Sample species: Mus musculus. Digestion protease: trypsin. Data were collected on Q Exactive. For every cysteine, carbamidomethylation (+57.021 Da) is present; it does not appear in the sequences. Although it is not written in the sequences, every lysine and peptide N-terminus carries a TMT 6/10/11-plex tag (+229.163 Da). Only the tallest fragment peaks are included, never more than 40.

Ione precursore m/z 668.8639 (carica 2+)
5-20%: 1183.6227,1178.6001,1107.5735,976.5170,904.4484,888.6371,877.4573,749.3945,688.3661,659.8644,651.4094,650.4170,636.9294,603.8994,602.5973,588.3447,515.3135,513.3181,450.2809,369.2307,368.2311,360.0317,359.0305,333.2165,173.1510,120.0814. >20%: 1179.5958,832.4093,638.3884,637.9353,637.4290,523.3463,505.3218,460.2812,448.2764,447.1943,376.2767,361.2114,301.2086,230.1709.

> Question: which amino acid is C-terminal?
Lysine, K.

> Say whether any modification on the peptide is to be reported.
No modification to report.

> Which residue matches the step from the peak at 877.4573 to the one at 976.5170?
Gap: 99.0597 | Match: valine (V) | Residue mass: 99.0684

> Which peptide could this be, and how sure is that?
1. MVQEDEK (near certain)

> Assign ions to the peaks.
y1 +K 376.2767
y2 +E 505.3218
y4 +ED 749.3945
y5 +Q 877.4573
y6 +V 976.5170
b1 +M 361.2114
b2 +V 460.2812
b3 +Q 588.3447
b5 +ED 832.4093
a1 333.2165
prec-H2O++ 659.8644
tag ion 230.1709

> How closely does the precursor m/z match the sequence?
Error +1.7 ppm vs. calculated m/z 668.8628.

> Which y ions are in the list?
y1, y2, y4, y5 and y6.

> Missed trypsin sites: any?
None present.

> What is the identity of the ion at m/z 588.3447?
m/z 588.3447 represents b3, namely the first 3 residues (MVQ), charge 1+.